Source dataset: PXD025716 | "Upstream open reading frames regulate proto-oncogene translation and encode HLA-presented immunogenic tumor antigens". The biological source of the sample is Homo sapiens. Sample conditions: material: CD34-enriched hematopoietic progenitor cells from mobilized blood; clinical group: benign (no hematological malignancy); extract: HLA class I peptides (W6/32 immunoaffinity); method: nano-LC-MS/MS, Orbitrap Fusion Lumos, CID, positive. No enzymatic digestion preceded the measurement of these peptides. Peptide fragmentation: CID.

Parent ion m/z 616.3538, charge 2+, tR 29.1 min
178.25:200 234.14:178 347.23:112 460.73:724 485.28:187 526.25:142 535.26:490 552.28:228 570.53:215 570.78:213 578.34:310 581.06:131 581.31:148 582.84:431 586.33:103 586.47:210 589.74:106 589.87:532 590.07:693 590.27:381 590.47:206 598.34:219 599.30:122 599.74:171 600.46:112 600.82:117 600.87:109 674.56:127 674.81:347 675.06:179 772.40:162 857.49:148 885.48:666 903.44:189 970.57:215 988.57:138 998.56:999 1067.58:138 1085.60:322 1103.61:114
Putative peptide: SRLQETGLLSK (very high)
Theoretical neutral mass: 1230.6932 Da
Share of listed intensity explained: 31%
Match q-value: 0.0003
Source protein: Histone deacetylase 5 (HDAC5, Q9UQL6)
Taxon: Homo sapiens
Precursor neutral mass: 1230.693 Da
Order not shown by the fragments: S1-R2, L3-Q4, E5-G7
Ions assigned:
* 234.14 = y2
* 347.23 = y3
* 485.28 = b4
* 772.40 = b7
* 857.49 = a8
* 885.48 = b8
* 970.57 = y9-H2O
* 988.57 = y9
* 998.56 = b9
* 1067.58 = b10-H2O
* 1085.60 = b10